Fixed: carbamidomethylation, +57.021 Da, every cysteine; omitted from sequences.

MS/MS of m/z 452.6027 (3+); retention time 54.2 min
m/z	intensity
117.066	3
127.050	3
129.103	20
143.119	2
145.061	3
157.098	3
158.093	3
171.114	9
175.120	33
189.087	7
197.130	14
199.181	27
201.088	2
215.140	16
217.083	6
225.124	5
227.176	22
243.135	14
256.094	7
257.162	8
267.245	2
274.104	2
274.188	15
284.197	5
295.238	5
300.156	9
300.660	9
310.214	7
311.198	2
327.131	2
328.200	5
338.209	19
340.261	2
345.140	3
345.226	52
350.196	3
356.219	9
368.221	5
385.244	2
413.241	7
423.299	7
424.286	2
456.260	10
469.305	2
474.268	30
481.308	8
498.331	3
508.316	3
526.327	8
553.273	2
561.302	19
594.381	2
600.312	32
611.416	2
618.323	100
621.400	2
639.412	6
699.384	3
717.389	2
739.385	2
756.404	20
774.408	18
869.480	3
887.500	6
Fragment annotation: 175.120 y_1; 274.188 y_2; 345.226 y_3; 474.268 y_4; 561.302 y_5; 618.323 y_6; 717.389 y_7; 774.408 y_8; 887.500 y_9; 243.135 b_2; 356.219 b_3; 469.305 b_4; 639.412 b_6; 158.093 y_1-NH3; 257.162 y_2-NH3; 328.200 y_3-NH3; 456.260 y_4-H2O; 600.312 y_6-H2O; 300.660 y_6-H2O++; 699.384 y_7-H2O; 350.196 y_7-H2O++; 756.404 y_8-H2O; 869.480 y_9-H2O; 225.124 b_2-H2O; 338.209 b_3-H2O; 621.400 b_6-H2O; 215.140 a_2; 611.416 a_6; 117.066 internal GS-CO; 127.050 internal GS-H2O; 129.103 internal GV-CO; 143.119 internal LG-CO; 145.061 internal GS; 157.098 internal GV; 171.114 internal LG; 189.087 internal SE-CO; 199.181 internal LL-CO; 201.088 internal EA; 217.083 internal SE; 227.176 internal LL; 256.094 internal GSE-H2O; 274.104 internal GSE; 284.197 internal LLG; 300.156 internal EAV; 340.261 internal LLL; 345.140 internal GSEA
First choice: ELLLLGVGSEAVR (prob. 0.99)
Modified residues: none | Intensity explained: 88% | Bond coverage: 11 of 12 | Measured neutral mass: 1354.786 Da | Order not shown by the fragments: E1-L2

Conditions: Species of origin: Homo sapiens. The proteins underwent trypsin digestion. Fragmentation | HCD.